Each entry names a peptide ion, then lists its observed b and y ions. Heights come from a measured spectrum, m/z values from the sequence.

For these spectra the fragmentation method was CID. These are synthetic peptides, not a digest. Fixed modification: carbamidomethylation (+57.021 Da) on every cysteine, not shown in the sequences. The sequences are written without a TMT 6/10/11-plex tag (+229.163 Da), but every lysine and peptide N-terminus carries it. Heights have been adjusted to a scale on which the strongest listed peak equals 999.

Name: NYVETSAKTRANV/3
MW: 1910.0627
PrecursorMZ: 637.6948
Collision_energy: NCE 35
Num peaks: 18
230.1373 86 y4++
344.2131 103 b1
459.2674 52 y4
494.8087 34 y7++
507.2765 155 b2
538.3247 103 y8++
560.3151 86 y5
588.8485 999 y9++
606.3448 396 b3
653.3698 103 y10++
676.3847 276 b8++
702.9041 207 y11++
726.9086 121 b9++
735.3875 551 b4
784.4357 293 y12++
836.4351 52 b5
917.5730 34 y6
1305.7324 17 y10

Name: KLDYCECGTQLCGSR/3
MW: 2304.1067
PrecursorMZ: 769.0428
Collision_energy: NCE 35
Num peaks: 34
294.2177 20 b1++
319.1725 30 y3
350.7597 20 b2++
408.2732 999 b3++
479.2031 90 y4
489.8049 50 b4++
519.7264 20 y9++
569.8202 150 b5++
587.4281 20 b1
592.2872 80 y5
634.3415 290 b6++
700.5121 110 b2
714.3568 160 b7++
720.3458 90 y6
742.8676 120 b8++
793.3914 90 b9++
803.3082 10 y13++
815.5391 70 b3
821.3934 50 y7
857.4207 230 b10++
878.4149 150 y8
913.9627 130 b11++
978.6024 30 b4
993.9780 60 b12++
1022.4888 30 b13++
1038.4456 210 y9
1066.0048 100 b14++
1138.6331 10 b5
1167.4882 70 y10
1267.6757 20 b6
1327.5188 30 y11
1490.5822 270 y12
1605.6090 20 y13
1718.6931 10 y14

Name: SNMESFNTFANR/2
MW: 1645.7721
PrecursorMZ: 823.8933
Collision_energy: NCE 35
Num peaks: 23
289.1619 70 y2
317.2022 120 b1
360.1990 80 y3
431.2452 260 b2
507.2674 140 y4
543.2542 10 y9++
562.2856 529 b3
608.3151 180 y5
608.7744 30 y10++
691.3282 939 b4
722.3580 170 y6
778.3603 380 b5
869.4265 160 y7
925.4287 350 b6
956.4584 999 y8
1039.4716 450 b7
1085.5011 380 y9
1140.5193 330 b8
1216.5415 230 y10
1287.5876 210 b9
1330.5845 280 y11
1358.6249 220 b10
1472.6677 330 b11

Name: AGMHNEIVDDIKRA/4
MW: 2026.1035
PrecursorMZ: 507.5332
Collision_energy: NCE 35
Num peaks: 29
301.2073 20 b1
302.2106 10 y3++
313.6677 270 b4++
349.2116 20 y7+++
358.2288 759 b2
370.6892 410 b5++
386.9063 40 y8+++
416.2661 539 y5++
435.2105 739 b6++
473.7796 270 y6++
489.2693 689 b3
491.7525 440 b7++
513.6212 30 y11+++
523.3138 430 y7++
541.2867 60 b8++
557.3013 30 y12+++
576.3084 70 y13+++
579.8558 809 y8++
594.6589 70 b12+++
598.8002 210 b9++
603.4139 60 y3
626.3282 200 b4
644.3771 669 y9++
656.3137 420 b10++
701.3986 999 y10++
716.4980 10 y4
740.3711 20 b5
769.9280 20 y11++
869.4137 10 b6

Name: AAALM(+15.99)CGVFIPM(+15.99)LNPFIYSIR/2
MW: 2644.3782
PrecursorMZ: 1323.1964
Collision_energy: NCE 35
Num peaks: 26
372.2444 15 b2
443.2816 104 b3
538.2984 75 y4
556.3656 179 b4
651.3824 45 y5
703.4010 75 b5
798.4509 15 y6
863.4316 75 b6
895.5036 313 y7
920.4531 89 b7
1009.5466 194 y8
1019.5215 313 b8
1102.0592 30 y18++
1122.6306 104 y9
1166.5900 507 b9
1269.6660 60 y10
1279.6741 999 b10
1366.7188 984 y11
1479.8029 164 y12
1523.7622 15 b12
1626.8712 209 y13
1636.8462 30 b13
1725.9397 15 y14
1750.8892 45 b14
1782.9612 60 y15
1942.9918 60 y16

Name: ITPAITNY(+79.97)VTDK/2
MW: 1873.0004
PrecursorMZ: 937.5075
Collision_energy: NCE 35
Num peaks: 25
343.2543 380 b1
376.2757 849 y1
444.3019 679 b2
491.3027 120 y2
524.7493 10 y6++
541.3547 30 b3
575.2731 10 y7++
592.3503 160 y3
612.3918 330 b4
667.3337 10 y9++
691.4188 150 y4
715.8601 120 y10++
725.4759 480 b5
766.3840 120 y11++
826.5236 130 b6
1048.4913 170 y6
1149.5391 609 y7
1183.5962 100 b8
1262.6230 250 y8
1282.6646 100 b9
1333.6602 260 y9
1383.7123 40 b10
1430.7130 999 y10
1498.7391 639 b11
1531.7606 380 y11

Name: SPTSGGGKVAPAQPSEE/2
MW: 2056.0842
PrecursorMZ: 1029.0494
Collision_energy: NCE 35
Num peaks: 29
317.2022 30 b1
461.1878 110 y4
515.3027 10 b3
565.8322 30 b8++
589.2464 20 y5
602.3347 30 b4
615.3663 90 b9++
650.8849 220 b10++
659.3562 10 b5
699.8749 30 y12++
716.3776 10 b6
734.9298 70 b12++
757.3363 140 y7
773.3991 10 b7
798.9591 999 b13++
828.3734 70 y8
847.4855 20 b14++
870.9519 20 y16++
891.0015 60 b15++
955.5228 270 b16++
1130.6570 60 b8
1229.7255 180 b9
1300.7626 320 b10
1341.7212 10 y11
1455.7640 20 y13
1468.8524 40 b12
1542.7961 10 y14
1596.9110 70 b13
1740.8966 30 y16

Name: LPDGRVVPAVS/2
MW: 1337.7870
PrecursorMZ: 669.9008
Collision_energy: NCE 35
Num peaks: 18
343.2543 420 b1
373.2082 80 y4
384.7319 70 b5++
434.2661 60 b6++
472.2766 10 y5
483.8003 200 b7++
532.3267 40 b8++
555.3340 879 b3
567.8453 310 b9++
612.3555 10 b4
617.3795 559 b10++
768.4565 10 b5
784.4676 999 y8
867.5250 10 b6
899.4945 10 y9
966.5934 150 b7
996.5472 789 y10
1134.6832 40 b9

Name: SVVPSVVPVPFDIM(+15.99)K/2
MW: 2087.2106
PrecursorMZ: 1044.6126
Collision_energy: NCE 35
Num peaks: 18
317.2022 111 b1
376.2757 37 y1
416.2707 407 b2
515.3391 999 b3
636.3952 148 y3
699.4238 111 b5
798.4922 481 b6
897.5607 851 b7
898.4905 296 y5
994.6135 37 b8
995.5433 333 y6
1093.6819 222 b9
1094.6117 111 y7
1191.6646 814 y8
1290.7329 259 y9
1452.8300 148 b12
1573.8861 703 y12
1672.9546 37 y13

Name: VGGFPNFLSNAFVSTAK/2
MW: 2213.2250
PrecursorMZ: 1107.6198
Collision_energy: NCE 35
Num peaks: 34
329.2386 60 b1
376.2757 160 y1
386.2601 70 b2
443.2816 220 b3
447.3128 140 y2
548.3605 140 y3
590.3500 539 b4
635.3926 559 y4
734.4610 260 y5
801.4457 190 b6
812.9484 30 y13++
881.5294 330 y6
886.4827 10 y14++
943.5042 10 y16++
948.5141 300 b7
952.5665 200 y7
1061.5981 390 b8
1066.6094 200 y8
1148.6301 130 b9
1153.6415 500 y9
1262.6731 180 b10
1266.7255 270 y10
1333.7102 220 b11
1413.7939 120 y11
1480.7786 280 b12
1527.8369 60 y12
1579.8470 320 b13
1624.8896 999 y13
1666.8790 90 b14
1767.9268 40 b15
1771.9580 50 y14
1828.9795 60 y15
1838.9639 90 b16
1886.0010 220 y16

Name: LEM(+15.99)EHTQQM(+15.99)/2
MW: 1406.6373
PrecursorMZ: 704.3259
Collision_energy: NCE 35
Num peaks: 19
294.1118 118 y2
343.2543 29 b1
422.1704 44 y3
443.2205 44 b5++
472.2969 88 b2
493.7444 132 b6++
523.2181 103 y4
557.7737 294 b7++
619.3323 44 b3
621.8029 999 b8++
660.2770 103 y5
748.3749 118 b4
789.3196 15 y6
885.4338 382 b5
936.3550 29 y7
986.4814 220 b6
1065.3976 15 y8
1114.5400 309 b7
1242.5986 15 b8

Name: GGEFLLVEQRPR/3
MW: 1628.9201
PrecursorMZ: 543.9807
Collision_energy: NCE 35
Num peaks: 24
175.1190 140 y1
214.6400 18 y3++
272.1717 315 y2
278.6693 824 y4++
343.1906 53 y5++
344.2131 35 b2
392.7249 140 y6++
428.2728 35 y3
449.2669 123 y7++
473.2557 350 b3
505.8089 35 y8++
556.3314 158 y4
579.3431 421 y9++
620.3242 719 b4
643.8644 53 y10++
679.8851 631 b10++
685.3740 245 y5
728.4115 298 b11++
733.4082 999 b5
784.4424 175 y6
846.4922 579 b6
897.5265 53 y7
945.5607 123 b7
1074.6033 403 b8